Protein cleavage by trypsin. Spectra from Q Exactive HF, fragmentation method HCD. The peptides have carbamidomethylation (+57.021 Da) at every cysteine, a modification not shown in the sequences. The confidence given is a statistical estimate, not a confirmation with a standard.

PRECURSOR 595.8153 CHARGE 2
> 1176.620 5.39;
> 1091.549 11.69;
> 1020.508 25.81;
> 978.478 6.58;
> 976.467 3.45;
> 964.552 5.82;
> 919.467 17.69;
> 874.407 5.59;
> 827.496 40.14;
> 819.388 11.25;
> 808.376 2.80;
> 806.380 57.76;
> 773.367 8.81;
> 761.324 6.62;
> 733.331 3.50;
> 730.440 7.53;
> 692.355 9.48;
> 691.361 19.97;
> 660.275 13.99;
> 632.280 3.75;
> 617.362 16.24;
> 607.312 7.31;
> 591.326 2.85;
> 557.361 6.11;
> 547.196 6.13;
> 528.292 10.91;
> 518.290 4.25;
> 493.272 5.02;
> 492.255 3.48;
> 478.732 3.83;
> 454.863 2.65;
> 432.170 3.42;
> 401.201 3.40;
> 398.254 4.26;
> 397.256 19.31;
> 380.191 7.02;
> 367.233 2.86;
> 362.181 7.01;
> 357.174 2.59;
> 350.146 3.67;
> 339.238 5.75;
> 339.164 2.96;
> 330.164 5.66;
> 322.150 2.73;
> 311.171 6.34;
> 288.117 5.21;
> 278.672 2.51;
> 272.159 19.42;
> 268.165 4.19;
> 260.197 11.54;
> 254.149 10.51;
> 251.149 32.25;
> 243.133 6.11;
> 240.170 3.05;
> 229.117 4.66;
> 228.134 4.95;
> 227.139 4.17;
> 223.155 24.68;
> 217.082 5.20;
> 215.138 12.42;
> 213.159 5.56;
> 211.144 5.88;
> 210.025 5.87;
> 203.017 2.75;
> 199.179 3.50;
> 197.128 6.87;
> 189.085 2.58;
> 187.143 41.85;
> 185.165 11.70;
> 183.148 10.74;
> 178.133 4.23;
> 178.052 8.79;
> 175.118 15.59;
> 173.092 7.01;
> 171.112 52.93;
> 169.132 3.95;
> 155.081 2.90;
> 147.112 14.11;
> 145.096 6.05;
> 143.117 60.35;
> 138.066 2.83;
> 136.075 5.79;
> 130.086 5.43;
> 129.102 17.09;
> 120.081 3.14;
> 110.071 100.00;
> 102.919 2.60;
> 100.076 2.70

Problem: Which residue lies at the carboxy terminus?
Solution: Lysine, symbol K.

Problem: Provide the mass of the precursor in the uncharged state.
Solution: Computed: 1189.616 Da. Method: (m/z − 1.00728) × 2.

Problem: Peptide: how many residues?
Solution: Peptide length = 10 residues.

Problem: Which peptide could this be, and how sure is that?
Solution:
  VATLDYMHLK: confident, 99%

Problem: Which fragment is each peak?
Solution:
y1	147.112
y2	260.197
y3	397.256
y4	528.292
y5	691.361
y6	806.380
y7	919.467
y8	1020.508
y9	1091.549
b2	171.112
b3	272.159
y1-18	129.102
y1-17	130.086
b3-18	254.149
b4-18	367.233
a2	143.117
internal-AT-28	145.096
internal-AT-18	155.081
internal-AT	173.092
internal-TL-28	187.143
internal-TL-18	197.128
internal-TL	215.138
internal-LD	229.117
internal-TLD	330.164
internal-ATLD	401.201
internal-YMH	432.170
internal-DYMH	547.196
H immonium	110.071
Y immonium	136.075
Probable second peptide in the scan: HLEINPDHPIVETLR/3 at m/z 594.99, with y1 175.118, b2 251.149, b3 380.191, b4 493.272, y4 518.290, y5 617.362, y6 730.440, y7 827.496, y8 964.552